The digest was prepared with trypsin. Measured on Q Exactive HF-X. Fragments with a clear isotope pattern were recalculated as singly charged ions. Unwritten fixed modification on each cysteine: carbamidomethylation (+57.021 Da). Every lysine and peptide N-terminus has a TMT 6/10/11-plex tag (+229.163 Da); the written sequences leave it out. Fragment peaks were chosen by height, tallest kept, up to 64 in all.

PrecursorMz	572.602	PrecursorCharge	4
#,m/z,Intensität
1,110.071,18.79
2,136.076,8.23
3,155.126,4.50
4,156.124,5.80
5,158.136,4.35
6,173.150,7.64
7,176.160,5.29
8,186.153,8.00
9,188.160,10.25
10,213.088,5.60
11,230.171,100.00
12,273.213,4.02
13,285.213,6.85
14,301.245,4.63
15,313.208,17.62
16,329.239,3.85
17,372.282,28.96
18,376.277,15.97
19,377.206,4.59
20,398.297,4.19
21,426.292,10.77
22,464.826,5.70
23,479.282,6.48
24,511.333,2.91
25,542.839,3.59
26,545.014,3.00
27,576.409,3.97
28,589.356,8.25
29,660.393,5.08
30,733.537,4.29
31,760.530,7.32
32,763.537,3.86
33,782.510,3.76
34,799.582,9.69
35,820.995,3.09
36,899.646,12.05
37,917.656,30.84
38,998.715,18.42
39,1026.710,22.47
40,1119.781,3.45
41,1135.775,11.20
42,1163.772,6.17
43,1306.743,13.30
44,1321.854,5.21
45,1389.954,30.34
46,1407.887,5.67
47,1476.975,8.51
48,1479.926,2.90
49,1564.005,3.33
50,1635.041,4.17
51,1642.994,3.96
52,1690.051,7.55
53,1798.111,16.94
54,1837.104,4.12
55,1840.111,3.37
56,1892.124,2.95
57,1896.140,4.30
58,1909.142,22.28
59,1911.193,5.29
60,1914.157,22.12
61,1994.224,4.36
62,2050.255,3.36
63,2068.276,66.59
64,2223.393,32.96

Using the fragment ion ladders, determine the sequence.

The neutral mass of the precursor (m/z 572.602, 4+) is 2286.379 Da.

y series from the C-terminal end, starting value H2O + H+ (19.018):
y1 376.277: +357.259 = K(+229.16)
y2 733.537: +357.260 = K(+229.16)
y4 917.656: +184.119 = a gap consistent with A + L/I
y6 1389.954: +472.298 = a gap consistent with D + K(+229.16)
y7 1476.975: +87.021 = S
y8 1564.005: +87.030 = S
y9 1635.041: +71.036 = A
y10 1798.111: +163.070 = Y
y11 1911.193: +113.082 = L/I
Last y -> MH+ (whole peptide): 376.19 = M(+15.99) with the terminal +229.16

The steps fix M(ox)LYASS[472.298 Da][184.119 Da]KK, where a mass stands for residues that they leave open. Each L may be isoleucine.

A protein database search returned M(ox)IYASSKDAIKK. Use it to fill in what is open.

K(tmt)D accounts for the 472.298 gap (calc. 472.285).
AI accounts for the 184.119 gap (calc. 184.121).
Peptide mass: 2286.379 Da (calculated).

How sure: very high
Peaks accounted for: 230.171 = tag ion, 917.656 = y4, 1389.954 = y6, 1798.111 = y10, 376.277 = y1, 1306.743 = b8-CH4SO, 899.646 = y4-H2O, 426.292 = b2-CH4SO, 1476.975 = y7, 589.356 = b3-CH4SO, 136.076 = immonium Y, 1911.193 = y11, 660.393 = b4-CH4SO, 377.206 = b1, 733.537 = y2, 1635.041 = y9, 782.510 = y8^2, 1564.005 = y8